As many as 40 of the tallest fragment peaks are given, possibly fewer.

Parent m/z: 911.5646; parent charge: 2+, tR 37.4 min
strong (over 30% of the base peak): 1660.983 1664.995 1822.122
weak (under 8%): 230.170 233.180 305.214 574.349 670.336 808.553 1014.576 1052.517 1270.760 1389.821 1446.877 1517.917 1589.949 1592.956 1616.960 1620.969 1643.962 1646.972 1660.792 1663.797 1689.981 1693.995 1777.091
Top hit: [TMTpro]-AK[TMTpro]PITETK[TMTpro] + a sodium ion in place of a proton (+21.982 Da) (site open)
Confidence: 0.40
Annotation:
  1822.12 prec
  1014.58 y6
  1270.76 b6
  305.21 intact tag
  808.55 b2
  1446.88 y7

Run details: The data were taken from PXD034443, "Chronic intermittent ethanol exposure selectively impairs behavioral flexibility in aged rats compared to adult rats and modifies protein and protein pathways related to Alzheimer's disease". In terms of species, the sample is from Rattus norvegicus. Experimental condition: material: hippocampus; time: aged (70 weeks old at start); tmt mix: ethanol gavage and water gavage rats; fraction: 13. Digestion was done with trypsin. Instrument used: Q Exactive HF.